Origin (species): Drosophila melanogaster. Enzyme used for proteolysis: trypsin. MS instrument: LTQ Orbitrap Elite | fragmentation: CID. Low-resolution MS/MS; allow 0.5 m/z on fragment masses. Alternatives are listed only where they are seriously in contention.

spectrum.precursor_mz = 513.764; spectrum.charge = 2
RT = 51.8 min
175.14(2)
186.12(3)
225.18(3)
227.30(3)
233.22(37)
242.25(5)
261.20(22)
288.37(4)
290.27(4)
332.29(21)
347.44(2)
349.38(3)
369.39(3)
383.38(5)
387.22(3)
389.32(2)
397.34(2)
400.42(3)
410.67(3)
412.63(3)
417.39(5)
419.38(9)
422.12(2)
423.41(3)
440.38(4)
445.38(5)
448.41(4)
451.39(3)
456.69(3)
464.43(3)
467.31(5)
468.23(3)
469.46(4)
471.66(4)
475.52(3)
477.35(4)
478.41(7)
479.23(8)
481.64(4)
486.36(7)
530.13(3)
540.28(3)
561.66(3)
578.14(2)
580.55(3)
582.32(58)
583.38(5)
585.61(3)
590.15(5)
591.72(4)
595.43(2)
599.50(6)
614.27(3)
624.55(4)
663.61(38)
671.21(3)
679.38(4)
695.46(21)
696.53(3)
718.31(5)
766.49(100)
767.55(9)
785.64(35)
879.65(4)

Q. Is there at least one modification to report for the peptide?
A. No.

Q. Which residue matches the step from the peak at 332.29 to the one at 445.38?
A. Difference 113.09, in line with leucine or isoleucine (L/I) (residue mass 113.08).

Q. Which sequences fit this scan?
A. FLALYEDR, probability 99%

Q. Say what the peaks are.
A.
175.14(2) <y1>
186.12(3) <unassigned>
225.18(3) <unassigned>
227.30(3) <unassigned>
233.22(37) <a2>
242.25(5) <unassigned>
261.20(22) <b2>
288.37(4) <unassigned>
290.27(4) <y2>
332.29(21) <b3>
347.44(2) <unassigned>
349.38(3) <unassigned>
369.39(3) <unassigned>
383.38(5) <unassigned>
387.22(3) <unassigned>
389.32(2) <unassigned>
397.34(2) <unassigned>
400.42(3) <unassigned>
410.67(3) <unassigned>
412.63(3) <unassigned>
417.39(5) <a4>
419.38(9) <y3>
422.12(2) <unassigned>
423.41(3) <unassigned>
440.38(4) <unassigned>
445.38(5) <b4>
448.41(4) <unassigned>
451.39(3) <unassigned>
456.69(3) <unassigned>
464.43(3) <unassigned>
467.31(5) <unassigned>
468.23(3) <unassigned>
469.46(4) <unassigned>
471.66(4) <unassigned>
475.52(3) <unassigned>
477.35(4) <unassigned>
478.41(7) <unassigned>
479.23(8) <unassigned>
481.64(4) <unassigned>
486.36(7) <unassigned>
530.13(3) <unassigned>
540.28(3) <unassigned>
561.66(3) <unassigned>
578.14(2) <unassigned>
580.55(3) <unassigned>
582.32(58) <y4>
583.38(5) <y4 iso1>
585.61(3) <unassigned>
590.15(5) <unassigned>
591.72(4) <unassigned>
595.43(2) <unassigned>
599.50(6) <unassigned>
614.27(3) <unassigned>
624.55(4) <unassigned>
663.61(38) <unassigned>
671.21(3) <unassigned>
679.38(4) <unassigned>
695.46(21) <y5>
696.53(3) <y5 iso1>
718.31(5) <unassigned>
766.49(100) <y6>
767.55(9) <y6 iso1>
785.64(35) <unassigned>
879.65(4) <y7>

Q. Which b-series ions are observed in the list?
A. b2, b3 and b4.